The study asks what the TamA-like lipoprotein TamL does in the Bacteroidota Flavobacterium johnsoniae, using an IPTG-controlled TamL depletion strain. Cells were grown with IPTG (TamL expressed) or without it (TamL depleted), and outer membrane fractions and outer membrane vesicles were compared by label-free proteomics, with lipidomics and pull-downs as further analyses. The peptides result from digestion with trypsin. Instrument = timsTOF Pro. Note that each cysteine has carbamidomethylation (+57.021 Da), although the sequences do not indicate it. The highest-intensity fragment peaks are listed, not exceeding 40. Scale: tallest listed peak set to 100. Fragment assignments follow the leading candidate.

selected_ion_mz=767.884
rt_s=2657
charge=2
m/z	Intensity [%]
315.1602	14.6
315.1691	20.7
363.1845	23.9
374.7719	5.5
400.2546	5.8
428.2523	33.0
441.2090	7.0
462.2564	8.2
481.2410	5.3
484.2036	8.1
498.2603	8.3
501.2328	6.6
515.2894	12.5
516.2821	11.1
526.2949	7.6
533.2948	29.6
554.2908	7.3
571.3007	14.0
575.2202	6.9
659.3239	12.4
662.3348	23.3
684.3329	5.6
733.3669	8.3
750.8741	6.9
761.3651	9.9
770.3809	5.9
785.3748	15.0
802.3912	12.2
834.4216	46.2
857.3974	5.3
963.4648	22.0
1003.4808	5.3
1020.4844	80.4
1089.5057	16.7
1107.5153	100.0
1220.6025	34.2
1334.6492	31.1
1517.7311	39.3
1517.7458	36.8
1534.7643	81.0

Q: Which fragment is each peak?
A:
y3 +SEK 363.1845
y4 +V 462.2564
y5 +A 533.2948
y6 +E 662.3348
y7 +A 733.3669
y8 +T 834.4216
y9 +E 963.4648
y10 +G 1020.4844
y11 +S 1107.5153
y12 +L 1220.6025
y13 +N 1334.6492
b3 +SLN 315.1691
b4 +L 428.2523
b5 +S 515.2894
b8 +GET 802.3912
y11-18 1089.5057
y13-17^2 659.3239
b5-17 498.2603
b6-18 554.2908
b7-17 684.3329
b8-17 785.3748
a4 400.2546
prec 1534.7643

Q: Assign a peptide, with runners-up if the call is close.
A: SLNLSGETAEAVSEK
How sure: 99%
Next best: n/a

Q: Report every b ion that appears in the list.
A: b3, b4, b5 and b8.

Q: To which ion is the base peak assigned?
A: Peak at m/z 1107.5153, assigned y11: the last 11 residues (SGETAEAVSEK), charge 1+.

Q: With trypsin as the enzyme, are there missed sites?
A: Zero missed sites.